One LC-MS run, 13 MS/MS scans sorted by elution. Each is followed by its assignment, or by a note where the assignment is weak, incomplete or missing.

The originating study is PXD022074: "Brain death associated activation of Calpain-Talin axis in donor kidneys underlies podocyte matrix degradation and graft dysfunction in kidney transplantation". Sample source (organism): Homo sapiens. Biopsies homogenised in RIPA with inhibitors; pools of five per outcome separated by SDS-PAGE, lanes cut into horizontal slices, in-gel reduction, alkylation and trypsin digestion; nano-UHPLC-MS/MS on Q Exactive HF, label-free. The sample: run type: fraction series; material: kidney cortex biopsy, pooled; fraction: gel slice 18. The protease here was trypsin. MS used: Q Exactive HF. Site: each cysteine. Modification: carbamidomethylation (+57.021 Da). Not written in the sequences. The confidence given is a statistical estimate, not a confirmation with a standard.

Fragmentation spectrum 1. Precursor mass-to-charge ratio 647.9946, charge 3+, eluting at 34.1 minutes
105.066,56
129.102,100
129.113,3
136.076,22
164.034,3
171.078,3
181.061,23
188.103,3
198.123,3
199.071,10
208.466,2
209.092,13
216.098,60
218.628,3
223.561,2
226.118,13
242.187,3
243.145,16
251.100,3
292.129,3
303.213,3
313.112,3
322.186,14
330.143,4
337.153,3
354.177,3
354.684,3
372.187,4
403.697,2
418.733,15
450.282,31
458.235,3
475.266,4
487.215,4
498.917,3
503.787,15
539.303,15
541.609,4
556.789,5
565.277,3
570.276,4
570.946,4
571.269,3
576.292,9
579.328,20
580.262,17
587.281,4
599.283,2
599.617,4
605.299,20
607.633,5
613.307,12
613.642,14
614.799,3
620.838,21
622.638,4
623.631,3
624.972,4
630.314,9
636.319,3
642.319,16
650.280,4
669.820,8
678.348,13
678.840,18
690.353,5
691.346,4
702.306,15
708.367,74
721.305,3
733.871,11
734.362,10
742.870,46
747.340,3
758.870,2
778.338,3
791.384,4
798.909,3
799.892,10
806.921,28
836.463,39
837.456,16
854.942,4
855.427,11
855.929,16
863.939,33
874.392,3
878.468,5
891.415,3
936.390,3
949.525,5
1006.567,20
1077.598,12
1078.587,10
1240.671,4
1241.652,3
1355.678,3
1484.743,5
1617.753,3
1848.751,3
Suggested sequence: AAGKELTVDNSFEFEKR picked at isotope +1
ID confidence: doubtful, 25%
Annotation: 708.367 -> y5, 742.870 -> y12^2+, 579.328 -> y4, 855.427 -> y6, 733.871 -> y12-18^2+, 734.362 -> y12-17^2+, 690.353 -> y5-18, 1484.743 -> y12, 691.346 -> y5-17, 129.113 -> immonium R, 303.213 -> y2, 354.684 -> y5^2+

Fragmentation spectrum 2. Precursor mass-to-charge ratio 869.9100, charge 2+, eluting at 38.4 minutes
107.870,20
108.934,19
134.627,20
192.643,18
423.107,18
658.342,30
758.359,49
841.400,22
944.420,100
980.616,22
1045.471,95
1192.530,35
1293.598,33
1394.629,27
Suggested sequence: ASSVTTFTGEPNTCPR(me)
ID confidence: doubtful, 35%
Annotation: 944.420 -> y8, 1045.471 -> y9, 758.359 -> y6, 1192.530 -> b12, 1293.598 -> b13, 1394.629 -> y12

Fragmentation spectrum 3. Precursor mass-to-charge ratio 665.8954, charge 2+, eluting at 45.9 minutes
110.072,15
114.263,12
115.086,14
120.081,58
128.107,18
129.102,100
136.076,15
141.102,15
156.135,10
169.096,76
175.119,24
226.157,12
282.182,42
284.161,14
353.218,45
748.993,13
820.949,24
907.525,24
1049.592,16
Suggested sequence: (+26)-AAIAAPILHVNSK
ID confidence: doubtful, 35%
Annotation: 129.102 -> y1-18, 169.096 -> b2, 353.218 -> b4, 282.182 -> b3, 907.525 -> y8, 1049.592 -> y10, 110.072 -> immonium H, 141.102 -> a2

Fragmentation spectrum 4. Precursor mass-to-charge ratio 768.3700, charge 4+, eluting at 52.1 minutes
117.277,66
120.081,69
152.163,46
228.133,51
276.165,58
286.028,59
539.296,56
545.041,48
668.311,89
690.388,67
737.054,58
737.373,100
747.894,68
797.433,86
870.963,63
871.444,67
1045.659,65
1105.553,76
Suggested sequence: LNFN(deam)GEGEPEELM(ox)VDNWRPAQPLKNR
ID confidence: leaning, 80%
Alternative assignments: LNFNGEGEPEELM(ox)VDNWRPAQPLKNR picked at isotope +1 (doubtful, 5%)
Protein: Carbonic anhydrase 2 (CA2, P00918); Species: Homo sapiens
Annotation, taking the likeliest candidate: 797.433 -> y13^2+, 120.081 -> immonium F, 747.894 -> y12^2+, 690.388 -> y11^2+, 870.963 -> y14^2+, 737.054 -> y18^3+, 276.165 -> y7^3+, 228.133 -> b2

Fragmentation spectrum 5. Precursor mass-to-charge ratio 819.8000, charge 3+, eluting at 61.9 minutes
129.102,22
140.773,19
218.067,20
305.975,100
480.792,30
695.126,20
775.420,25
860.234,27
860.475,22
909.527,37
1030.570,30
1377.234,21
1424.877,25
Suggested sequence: DPLANKVALVTASTDGIGFAIARR picked at isotope +1
ID confidence: tentative, 60%
Annotation: 909.527 -> y18^2+, 480.792 -> y9^2+, 1030.570 -> y20^2+

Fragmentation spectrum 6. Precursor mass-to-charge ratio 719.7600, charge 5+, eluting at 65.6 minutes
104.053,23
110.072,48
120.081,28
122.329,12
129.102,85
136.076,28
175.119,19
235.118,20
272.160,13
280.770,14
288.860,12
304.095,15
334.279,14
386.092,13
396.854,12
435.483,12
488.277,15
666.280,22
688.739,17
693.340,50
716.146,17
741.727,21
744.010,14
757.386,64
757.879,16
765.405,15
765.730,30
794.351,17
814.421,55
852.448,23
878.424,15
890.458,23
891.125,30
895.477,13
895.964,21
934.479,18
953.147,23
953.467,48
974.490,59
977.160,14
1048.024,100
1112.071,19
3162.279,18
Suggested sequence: HPESNTAGMDIFAKFSAYIKNSRPEANEALER picked at isotope +1
ID confidence: fairly confident, 90%
Backbone bonds with an ion: 15 of 31; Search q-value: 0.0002; Protein: Chloride intracellular channel protein 4 (CLIC4, Q9Y696); Species: Homo sapiens; Stretches of unproven order: H1-P2, E3-T6, D10-I11, S16-A17, Y18-I19, N21-E28, A29-E31
Annotation: 1048.024 -> y18^2+, 757.386 -> y13^2+, 974.490 -> y17^2+, 814.421 -> y21^3+, 693.340 -> y12^2+, 110.072 -> immonium H, 136.076 -> immonium Y, 120.081 -> immonium F, 890.458 -> y23^3+, 104.053 -> immonium M, 953.147 -> y25^3+, 666.280 -> b6, 741.727 -> y19^3+, 235.118 -> b2, 1112.071 -> y19^2+, 175.119 -> y1, 716.146 -> prec-17^5+, 794.351 -> b8, 765.405 -> y20^3+, 488.277 -> y4, 304.095 -> internal GMD, 895.477 -> y15^2+

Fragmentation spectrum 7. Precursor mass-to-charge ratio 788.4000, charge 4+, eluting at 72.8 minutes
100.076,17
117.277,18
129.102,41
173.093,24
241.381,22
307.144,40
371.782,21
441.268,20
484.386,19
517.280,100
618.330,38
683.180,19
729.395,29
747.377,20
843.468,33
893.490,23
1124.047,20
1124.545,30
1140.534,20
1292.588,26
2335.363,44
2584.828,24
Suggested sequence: ATMDAGKLVSDEM(ox)VVELIEKNLETPLCK picked at isotope +1
ID confidence: tentative, 40%
Alternative assignments: ATM(ox)DAGKLVSDEMVVELIEKNLETPLCK picked at isotope +1 (tentative, 40%); ATM(ox)DAGKLVSDEMVVELIEKN(deam)LETPLCK (doubtful, 10%)
Protein: Adenylate kinase 2, mitochondrial (AK2, P54819); Species: Homo sapiens
Annotation, taking the likeliest candidate: 517.280 -> y4, 129.102 -> y1-18, 307.144 -> y2, 618.330 -> y5, 843.468 -> y14^2+, 729.395 -> y12^2+, 173.093 -> b2, 747.377 -> y6

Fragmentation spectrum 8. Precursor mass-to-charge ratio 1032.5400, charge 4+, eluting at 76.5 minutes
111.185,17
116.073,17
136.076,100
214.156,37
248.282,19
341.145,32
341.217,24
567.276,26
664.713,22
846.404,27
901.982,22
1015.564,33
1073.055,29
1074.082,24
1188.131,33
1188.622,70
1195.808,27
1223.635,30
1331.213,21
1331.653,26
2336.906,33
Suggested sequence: QLPQDLGTAYYLTSQAMVDNLALRDGQEGITAFLQKR picked at isotope +2
ID confidence: tentative, 55%
Annotation: 136.076 -> immonium Y, 1188.622 -> y21^2+ 13C, 214.156 -> a2, 1188.131 -> y21^2+, 1015.564 -> y18^2+, 341.145 -> internal PQD, 1223.635 -> y22^2+, 1073.055 -> y19^2+, 901.982 -> y16^2+, 1331.213 -> y24^2+

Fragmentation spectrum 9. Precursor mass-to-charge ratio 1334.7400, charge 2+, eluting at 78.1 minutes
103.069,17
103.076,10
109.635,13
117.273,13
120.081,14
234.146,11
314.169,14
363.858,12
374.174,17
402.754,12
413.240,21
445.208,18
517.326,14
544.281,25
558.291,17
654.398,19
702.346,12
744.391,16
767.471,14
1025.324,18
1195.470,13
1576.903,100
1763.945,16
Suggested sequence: VALEMLFTGEPISAQEALLHGLLSK picked at isotope +1
ID confidence: fairly confident, 90%
Backbone bonds with an ion: 7 of 24; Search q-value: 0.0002; Protein: Enoyl-CoA hydratase domain-containing protein 3, mitochondrial (ECHDC3, Q96DC8); Species: Homo sapiens; Stretches of unproven order: V1-E4, L6-E10, P11-L18, G21-L23, S24-K25
Annotation: 1576.903 -> y15, 544.281 -> b5, 413.240 -> b4, 654.398 -> y6, 374.174 -> internal LEM, 767.471 -> y7, 517.326 -> y5, 314.169 -> internal ALE, 120.081 -> immonium F, 234.146 -> y2

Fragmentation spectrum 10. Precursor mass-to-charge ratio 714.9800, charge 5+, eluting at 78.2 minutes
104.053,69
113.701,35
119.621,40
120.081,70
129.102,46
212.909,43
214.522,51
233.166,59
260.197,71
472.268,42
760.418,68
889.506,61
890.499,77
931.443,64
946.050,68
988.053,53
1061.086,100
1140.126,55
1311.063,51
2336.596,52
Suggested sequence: LFAQLAGDDMEVSATELMNILNKVVTRHPDLK picked at isotope +2
ID confidence: tentative, 60%
Annotation: 1061.086 -> y18^2+, 260.197 -> y2, 120.081 -> immonium F, 104.053 -> immonium M, 760.418 -> y20^3+, 946.050 -> y16^2+, 931.443 -> b9, 889.506 -> y15^2+, 233.166 -> a2, 1140.126 -> y20^2+, 129.102 -> y1-18, 472.268 -> y4

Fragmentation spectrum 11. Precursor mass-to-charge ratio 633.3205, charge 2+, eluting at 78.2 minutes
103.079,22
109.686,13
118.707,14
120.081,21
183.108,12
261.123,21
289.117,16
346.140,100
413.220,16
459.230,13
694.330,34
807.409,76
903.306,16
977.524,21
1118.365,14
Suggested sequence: (+26)-FDGILGMAYPR
ID confidence: tentative, 40%
Annotation: 346.140 -> b3, 807.409 -> y7, 694.330 -> y6, 261.123 -> a2, 120.081 -> immonium F, 977.524 -> y9, 289.117 -> b2, 459.230 -> b4

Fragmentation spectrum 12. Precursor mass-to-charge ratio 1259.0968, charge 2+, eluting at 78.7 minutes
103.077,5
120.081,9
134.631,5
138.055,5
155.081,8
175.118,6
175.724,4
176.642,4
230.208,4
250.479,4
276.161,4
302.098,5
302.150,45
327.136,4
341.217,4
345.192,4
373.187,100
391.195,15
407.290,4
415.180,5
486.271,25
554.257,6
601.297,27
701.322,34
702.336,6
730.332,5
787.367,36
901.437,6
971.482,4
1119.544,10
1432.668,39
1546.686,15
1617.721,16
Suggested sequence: (+26)-AGFALDEGIANPTDAFTVFYSER
ID confidence: fairly confident, 90%
Error: -2.7 ppm; Backbone bonds with an ion: 15 of 22; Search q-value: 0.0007; Protein: Aminoacylase-1 (ACY1, Q03154); Species: Homo sapiens; Stretches of unproven order: A1-G2, I9-A10, P12-D14, A15-F16, T17-V18, S21-E22
Annotation: 373.187 -> b4, 302.150 -> b3, 1432.668 -> y12, 787.367 -> b8, 701.322 -> y5, 601.297 -> b6, 486.271 -> b5, 391.195 -> y3, 1119.544 -> y9, 120.081 -> immonium F, 155.081 -> b2, 901.437 -> y7, 175.118 -> y1, 554.257 -> y4, 415.180 -> internal LDEG, 730.332 -> b7, 302.098 -> internal DEG, 971.482 -> b10, 345.192 -> a4

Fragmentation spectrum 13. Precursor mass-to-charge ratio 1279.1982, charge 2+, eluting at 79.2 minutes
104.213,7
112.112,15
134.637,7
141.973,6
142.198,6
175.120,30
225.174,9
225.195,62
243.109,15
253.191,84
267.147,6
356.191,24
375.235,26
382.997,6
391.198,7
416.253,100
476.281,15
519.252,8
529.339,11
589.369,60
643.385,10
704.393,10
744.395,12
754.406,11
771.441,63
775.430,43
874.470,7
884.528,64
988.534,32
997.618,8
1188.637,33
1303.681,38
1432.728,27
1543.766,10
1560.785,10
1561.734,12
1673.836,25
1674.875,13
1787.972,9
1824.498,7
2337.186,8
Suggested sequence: (+26)-IIYLNQLLQEDSLNVADLTSLR
ID confidence: fairly confident, 90%
Error: +0.8 ppm; Backbone bonds with an ion: 16 of 21; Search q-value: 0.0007; Protein: Proteasome activator complex subunit 2 (PSME2, Q9UL46); Species: Homo sapiens; Stretches of unproven order: I1-I2, D11-L13, N14-V15, S20-L21
Annotation: 416.253 -> b3, 253.191 -> b2, 884.528 -> b7, 771.441 -> b6, 225.195 -> a2, 589.369 -> y5, 775.430 -> y7, 1303.681 -> y12, 988.534 -> y9, 175.120 -> y1, 1432.728 -> y13, 375.235 -> y3, 356.191 -> internal LNQ, 476.281 -> y4, 112.112 -> a1, 243.109 -> internal NQ, 529.339 -> b4, 754.406 -> b6-17, 643.385 -> b5, 1543.766 -> y14-17, 1560.785 -> y14, 704.393 -> y6, 519.252 -> internal YLNQ, 997.618 -> b8, 391.198 -> internal YLN